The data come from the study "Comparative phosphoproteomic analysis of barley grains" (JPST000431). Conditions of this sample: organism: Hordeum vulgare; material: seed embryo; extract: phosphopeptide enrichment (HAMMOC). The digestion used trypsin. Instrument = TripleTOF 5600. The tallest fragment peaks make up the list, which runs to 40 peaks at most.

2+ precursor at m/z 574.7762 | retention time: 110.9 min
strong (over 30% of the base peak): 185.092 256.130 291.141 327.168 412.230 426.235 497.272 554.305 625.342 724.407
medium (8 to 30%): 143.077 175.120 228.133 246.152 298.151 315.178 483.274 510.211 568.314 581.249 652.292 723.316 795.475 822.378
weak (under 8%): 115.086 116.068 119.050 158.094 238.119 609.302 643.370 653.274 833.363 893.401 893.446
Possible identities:
1. [Acetyl]-AAAAVAAAPS[Phospho]AR (almost certain, 99%)
Modifications: acetylation on the N-terminus and phosphorylation on S10 | Elemental formula: C45H78N15O18P | Matched intensity: 86%
Peak labels: b3 at 256.13, b4 at 327.17, y4-H3PO4 at 412.23, b5 at 426.24, y7-H3PO4 at 625.34, y6-H3PO4 at 554.31, b6 at 497.27, y8-H3PO4 at 724.41, b2 at 185.09, y7 at 723.32, b7 at 568.31, y5-H3PO4 at 483.27, y5 at 581.25, y4 at 510.21, y8 at 822.38, y6 at 652.29, a3 at 228.13, y1 at 175.12, y2 at 246.15, y3-H3PO4 at 315.18, y1-NH3 at 158.09, b3-H2O at 238.12